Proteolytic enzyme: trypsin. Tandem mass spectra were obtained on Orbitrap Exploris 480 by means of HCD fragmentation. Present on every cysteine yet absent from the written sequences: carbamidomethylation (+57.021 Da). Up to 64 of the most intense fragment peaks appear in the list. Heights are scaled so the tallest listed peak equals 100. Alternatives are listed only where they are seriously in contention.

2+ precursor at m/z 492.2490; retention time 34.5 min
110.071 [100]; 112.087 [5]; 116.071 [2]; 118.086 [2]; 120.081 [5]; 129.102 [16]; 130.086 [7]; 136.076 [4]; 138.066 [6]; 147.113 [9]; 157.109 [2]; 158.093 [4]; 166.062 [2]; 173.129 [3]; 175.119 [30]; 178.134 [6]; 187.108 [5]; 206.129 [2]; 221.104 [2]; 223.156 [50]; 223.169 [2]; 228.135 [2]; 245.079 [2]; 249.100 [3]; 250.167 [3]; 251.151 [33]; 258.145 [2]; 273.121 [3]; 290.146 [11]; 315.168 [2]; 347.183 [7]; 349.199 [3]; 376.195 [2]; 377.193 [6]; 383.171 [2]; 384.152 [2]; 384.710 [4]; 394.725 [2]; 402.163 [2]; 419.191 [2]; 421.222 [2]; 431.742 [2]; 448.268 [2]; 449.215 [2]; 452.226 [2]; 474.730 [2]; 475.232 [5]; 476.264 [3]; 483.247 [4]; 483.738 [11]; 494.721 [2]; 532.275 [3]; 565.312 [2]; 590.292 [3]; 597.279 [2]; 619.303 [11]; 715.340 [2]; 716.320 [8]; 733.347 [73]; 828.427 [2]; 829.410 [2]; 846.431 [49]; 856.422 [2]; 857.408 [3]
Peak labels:
- imm(H), 110.071
- imm(R-NH3), 112.087
- y1-H2O, 157.109
- y1-NH3, 158.093
- y1, 175.119
- a2, 223.156
- internal LN, 228.135
- internal ED, 245.079
- b2, 251.151
- y2-NH3, 273.121
- y2, 290.146
- internal LNS, 315.168
- b3-H2O, 347.183
- y3-NH3, 402.163
- y3, 419.191
- b4, 452.226
- p-H2O^2, 483.247
- p-NH3^2, 483.738
- y4, 532.275
- b5, 565.312
- y5, 619.303
- y6-H2O, 715.340
- y6-NH3, 716.320
- y6, 733.347
- y7-H2O, 828.427
- y7-NH3, 829.410
- y7, 846.431
Possible peptides:
1. HLNSLEDR, 99%
PTMs: none | Chemical formula: C40H66N14O15 | Theoretical neutral mass: 982.4832 Da | Residues the ladder does not order: none